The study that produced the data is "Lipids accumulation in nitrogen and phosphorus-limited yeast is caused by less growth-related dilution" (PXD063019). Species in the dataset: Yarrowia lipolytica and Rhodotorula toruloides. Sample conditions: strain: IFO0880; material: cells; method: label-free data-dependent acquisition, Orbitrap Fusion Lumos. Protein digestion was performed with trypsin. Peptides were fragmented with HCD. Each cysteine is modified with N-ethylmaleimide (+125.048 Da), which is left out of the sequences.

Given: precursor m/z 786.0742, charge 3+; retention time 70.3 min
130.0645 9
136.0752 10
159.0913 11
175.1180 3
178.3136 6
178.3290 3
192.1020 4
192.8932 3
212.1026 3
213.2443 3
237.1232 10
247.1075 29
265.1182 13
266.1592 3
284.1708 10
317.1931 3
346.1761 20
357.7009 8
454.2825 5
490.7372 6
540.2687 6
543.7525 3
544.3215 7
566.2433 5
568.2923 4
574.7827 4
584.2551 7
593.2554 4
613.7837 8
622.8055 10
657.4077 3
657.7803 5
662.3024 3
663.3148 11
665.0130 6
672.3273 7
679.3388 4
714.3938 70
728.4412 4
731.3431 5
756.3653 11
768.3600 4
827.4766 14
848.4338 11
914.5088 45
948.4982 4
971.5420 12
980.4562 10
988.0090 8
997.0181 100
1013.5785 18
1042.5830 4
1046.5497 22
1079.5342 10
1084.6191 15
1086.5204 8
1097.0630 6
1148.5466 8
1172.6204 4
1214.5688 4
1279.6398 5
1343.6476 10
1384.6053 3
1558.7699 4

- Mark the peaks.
  y2 at 284.1708, y4 at 454.2825, y6 at 714.3938, y6++ at 357.7009, y7 at 827.4766, y8 at 914.5088, y9 at 1013.5785, y10 at 1084.6191, y15++ at 848.4338, y17++ at 948.4982, y18++ at 997.0181, y18+++ at 665.0130, y19++ at 1046.5497, b2 at 265.1182, b10 at 1086.5204, b12 at 1343.6476, b12++ at 672.3273, y2-H2O at 266.1592, y18-H2O++ at 988.0090, b2-H2O at 247.1075, b3-H2O at 346.1761, b12-H2O++ at 663.3148, b14-H2O++ at 756.3653, a2 at 237.1232, Imm-Y at 136.0752, Imm-W at 159.0913

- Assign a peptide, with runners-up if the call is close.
  YTVPSIHSNSWAVSLPYGLHK
Conf.: high, 99%
Runners-up: none close